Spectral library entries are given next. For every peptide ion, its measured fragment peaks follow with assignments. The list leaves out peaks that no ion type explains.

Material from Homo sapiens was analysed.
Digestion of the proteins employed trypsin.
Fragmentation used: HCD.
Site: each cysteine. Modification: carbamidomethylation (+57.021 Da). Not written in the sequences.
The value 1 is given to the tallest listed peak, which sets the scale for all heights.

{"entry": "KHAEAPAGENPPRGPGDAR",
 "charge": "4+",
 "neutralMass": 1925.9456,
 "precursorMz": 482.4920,
 "peak_list": [[102.0550,0.184,"imm. E"],[110.0712,0.304,"imm. H"],[175.1184,0.120,"y1"],[187.0709,0.040,"internal-GE"],[201.0862,0.034,"internal-AE"],[209.1030,0.042,"internal-HA"],[226.1178,0.033,"internal-PAG"],[246.1553,1.000,"y2"],[266.1601,0.067,"b2"],[317.6676,0.189,"b6^2"],[337.1970,0.105,"b3"],[409.1800,0.098,"internal-HAEA"],[413.2184,0.092,"y8^2"],[461.7443,0.225,"y9^2"],[518.7650,0.078,"y10^2"],[519.2676,0.120,"b5-H2O"],[537.2766,0.212,"b5"],[583.2856,0.063,"y11^2"],[611.7975,0.281,"y12^2"],[647.3164,0.163,"y13^2"],[695.8406,0.074,"y14^2"],[891.4310,0.036,"b9"]]}
Match probability: 0.99